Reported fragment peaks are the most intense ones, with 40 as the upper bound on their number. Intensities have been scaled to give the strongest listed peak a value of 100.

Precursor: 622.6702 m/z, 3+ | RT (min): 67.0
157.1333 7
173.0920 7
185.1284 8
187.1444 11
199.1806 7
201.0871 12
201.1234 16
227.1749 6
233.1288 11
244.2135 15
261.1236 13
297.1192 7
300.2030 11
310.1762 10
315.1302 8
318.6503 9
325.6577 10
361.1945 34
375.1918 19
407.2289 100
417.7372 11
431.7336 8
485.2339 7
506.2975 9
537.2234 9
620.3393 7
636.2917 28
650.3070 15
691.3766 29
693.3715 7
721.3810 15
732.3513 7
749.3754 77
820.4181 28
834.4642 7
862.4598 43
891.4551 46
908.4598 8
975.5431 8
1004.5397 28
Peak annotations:
* 310.1762 = y_2 +YK
* 407.2289 = y_3 +P
* 506.2975 = y_4 +V
* 620.3393 = y_5 +N
* 691.3766 = y_6 +A
* 820.4181 = y_7 +E
* 891.4551 = y_8 +A
* 1004.5397 = y_9 +L
* 650.3070 = b_6
* 325.6577 = b_6^2
* 749.3754 = b_7 +V
* 375.1918 = b_7^2
* 862.4598 = b_8 +L
* 431.7336 = b_8^2
* 975.5431 = b_9 +L
* 732.3513 = b_7-17
* 721.3810 = b_14-18^2
* 834.4642 = a_8
* 157.1333 = int(LA-28)
* 173.0920 = int(AE-28)
* 185.1284 = int(LA)
* 199.1806 = int(LL-28)
* 201.0871 = int(AE)
* 227.1749 = int(LL)
* 233.1288 = int(PY-28)
* 261.1236 = int(PY)
* 297.1192 = int(EAN-18)
* 315.1302 = int(EAN)
* 537.2234 = int(PGHMN)
* 636.2917 = int(PGHMNV)
What it could be:
* LPGHMNVLLAEANVPYK (very strong)
Mods: none
Formula: C85H136N22O23S
Error: +1.0 ppm
Intensity explained: 82%
Bond coverage: 10 of 16
Precursor neutral mass: 1864.989 Da

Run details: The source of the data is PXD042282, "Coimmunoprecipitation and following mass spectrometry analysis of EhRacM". The sample derives from Entamoeba histolytica HM-1:IMSS. Experimental condition: strain: HM-1:IMSS; material: trophozoites; genotype: empty vector (pEhEx-HA mock); treatment: DSP crosslinking; medium: BIS medium; extract: anti-HA co-immunoprecipitation eluate. Proteins were digested with trypsin. Instrument for these spectra: Orbitrap Fusion Lumos.